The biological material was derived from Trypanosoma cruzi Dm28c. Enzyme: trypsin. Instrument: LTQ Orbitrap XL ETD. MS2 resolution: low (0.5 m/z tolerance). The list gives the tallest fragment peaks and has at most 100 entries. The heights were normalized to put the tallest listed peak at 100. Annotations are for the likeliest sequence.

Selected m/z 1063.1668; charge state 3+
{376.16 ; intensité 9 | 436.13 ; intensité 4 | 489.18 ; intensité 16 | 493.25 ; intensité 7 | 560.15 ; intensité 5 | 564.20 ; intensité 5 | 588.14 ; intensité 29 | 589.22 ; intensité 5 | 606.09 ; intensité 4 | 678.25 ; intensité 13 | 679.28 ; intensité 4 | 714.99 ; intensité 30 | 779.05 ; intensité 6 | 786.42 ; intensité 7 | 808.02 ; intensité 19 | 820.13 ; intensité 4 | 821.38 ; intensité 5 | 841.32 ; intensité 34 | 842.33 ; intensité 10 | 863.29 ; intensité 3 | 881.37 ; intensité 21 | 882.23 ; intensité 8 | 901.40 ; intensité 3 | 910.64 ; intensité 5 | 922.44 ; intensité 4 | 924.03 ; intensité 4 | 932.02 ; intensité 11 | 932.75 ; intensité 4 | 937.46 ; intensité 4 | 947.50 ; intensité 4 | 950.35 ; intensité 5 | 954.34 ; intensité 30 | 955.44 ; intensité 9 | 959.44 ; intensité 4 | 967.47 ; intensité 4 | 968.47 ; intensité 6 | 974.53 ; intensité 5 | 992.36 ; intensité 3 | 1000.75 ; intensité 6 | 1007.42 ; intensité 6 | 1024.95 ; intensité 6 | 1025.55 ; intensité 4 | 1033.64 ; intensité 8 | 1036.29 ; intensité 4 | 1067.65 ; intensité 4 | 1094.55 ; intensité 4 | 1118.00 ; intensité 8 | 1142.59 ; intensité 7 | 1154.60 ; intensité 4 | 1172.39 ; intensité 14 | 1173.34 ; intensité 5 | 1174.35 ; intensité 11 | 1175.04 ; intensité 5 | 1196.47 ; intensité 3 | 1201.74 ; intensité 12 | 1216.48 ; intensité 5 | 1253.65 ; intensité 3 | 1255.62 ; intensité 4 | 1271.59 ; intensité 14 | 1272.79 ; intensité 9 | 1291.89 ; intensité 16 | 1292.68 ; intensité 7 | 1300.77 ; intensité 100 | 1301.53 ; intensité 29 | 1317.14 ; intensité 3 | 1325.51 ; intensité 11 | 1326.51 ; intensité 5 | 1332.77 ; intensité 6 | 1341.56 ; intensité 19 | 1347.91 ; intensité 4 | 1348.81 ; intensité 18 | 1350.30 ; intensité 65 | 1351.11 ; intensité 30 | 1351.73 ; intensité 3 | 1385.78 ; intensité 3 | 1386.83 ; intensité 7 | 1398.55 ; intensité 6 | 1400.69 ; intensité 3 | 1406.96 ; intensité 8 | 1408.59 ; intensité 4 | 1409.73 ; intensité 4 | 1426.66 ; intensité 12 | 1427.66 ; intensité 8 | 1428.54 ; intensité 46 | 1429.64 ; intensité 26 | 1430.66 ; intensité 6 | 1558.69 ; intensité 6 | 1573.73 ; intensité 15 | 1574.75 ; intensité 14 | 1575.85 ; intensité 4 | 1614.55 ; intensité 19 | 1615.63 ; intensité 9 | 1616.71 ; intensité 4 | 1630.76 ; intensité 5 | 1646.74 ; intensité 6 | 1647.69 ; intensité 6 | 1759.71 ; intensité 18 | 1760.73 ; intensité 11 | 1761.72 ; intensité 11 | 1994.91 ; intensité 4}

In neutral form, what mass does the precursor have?
3186.479 Da [(m/z − 1.00728) × 3].

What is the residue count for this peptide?
It has 28 residues.

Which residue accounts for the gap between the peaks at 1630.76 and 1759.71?
It works out to 128.95, which fits glutamate (E) (residue mass 129.04).

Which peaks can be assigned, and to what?
| m/z | ion |
|---|---|
| 376.16 | b3 |
| 436.13 | y3 |
| 489.18 | b4 |
| 493.25 | y4 |
| 564.20 | y5 |
| 588.14 | b5 |
| 589.22 | b5 13C |
| 678.25 | y6 |
| 679.28 | y6 13C |
| 714.99 | y12²⁺ |
| 786.42 | b7 |
| 808.02 | y14²⁺ |
| 841.32 | y7 |
| 842.33 | y7 13C |
| 881.37 | y15²⁺ |
| 932.02 | y16²⁺ |
| 954.34 | y8 |
| 955.44 | y8 13C |
| 967.47 | y17²⁺ |
| 1118.00 | b20²⁺ |
| 1174.35 | b21²⁺ |
| 1201.74 | y21²⁺ |
| 1216.48 | y10 |
| 1255.62 | b22²⁺ |
| 1300.77 | y23²⁺ |
| 1325.51 | b12 |
| 1326.51 | b12 13C |
| 1341.56 | y24-NH3²⁺ or y24-H2O²⁺ |
| 1350.30 | y24²⁺ |
| 1408.59 | b13-H2O |
| 1409.73 | b13-H2O 13C |
| 1426.66 | b13 |
| 1427.66 | b13 13C |
| 1428.54 | y12 |
| 1429.64 | y12 13C |
| 1573.73 | b14 |
| 1574.75 | b14 13C |
| 1614.55 | y14 |
| 1615.63 | y14 13C |
| 1630.76 | b15 |
| 1759.71 | b16 |
| 1760.73 | b16 13C |

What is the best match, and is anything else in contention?
DM(+15.99)LIVPTPEELATFGEPDYVIYNAGEC(+57.02)K (confidence 0.99)

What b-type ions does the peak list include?
b3, b4, b5, b7, b12, b13, b14, b15, b16, b20, b21 and b22.